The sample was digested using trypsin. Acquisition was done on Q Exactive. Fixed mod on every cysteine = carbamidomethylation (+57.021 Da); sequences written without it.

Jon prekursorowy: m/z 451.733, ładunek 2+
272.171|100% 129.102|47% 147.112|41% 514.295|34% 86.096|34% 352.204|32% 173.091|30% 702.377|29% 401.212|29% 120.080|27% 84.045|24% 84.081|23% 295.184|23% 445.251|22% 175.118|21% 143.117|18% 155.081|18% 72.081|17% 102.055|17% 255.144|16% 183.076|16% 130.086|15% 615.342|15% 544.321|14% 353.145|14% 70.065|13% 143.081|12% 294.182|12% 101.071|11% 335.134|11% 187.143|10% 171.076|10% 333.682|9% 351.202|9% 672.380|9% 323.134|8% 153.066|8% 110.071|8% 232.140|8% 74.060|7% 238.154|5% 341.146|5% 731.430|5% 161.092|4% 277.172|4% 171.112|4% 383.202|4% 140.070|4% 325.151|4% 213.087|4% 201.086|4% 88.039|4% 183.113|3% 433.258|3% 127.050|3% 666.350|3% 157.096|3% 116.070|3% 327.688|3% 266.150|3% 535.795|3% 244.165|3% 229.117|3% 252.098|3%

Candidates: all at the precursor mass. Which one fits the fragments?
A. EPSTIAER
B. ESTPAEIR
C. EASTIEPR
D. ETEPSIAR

C, peptide EASTIEPR. Matched b and y ions by option: 1 for A, 1 for B, 7 for C and 3 for D.

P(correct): 99%
Annotation:
mz,ion
175.118,y1
272.171,y2
401.212,y3
514.295,y4
615.342,y5
702.377,y6
201.086,b2
255.144,y2-NH3
383.202,y3-H2O
183.076,b2-H2O
102.055,a1
173.091,a2
70.065,imm(P)
74.060,imm(T)
84.045,imm(E-H2O)
86.096,imm(L/I)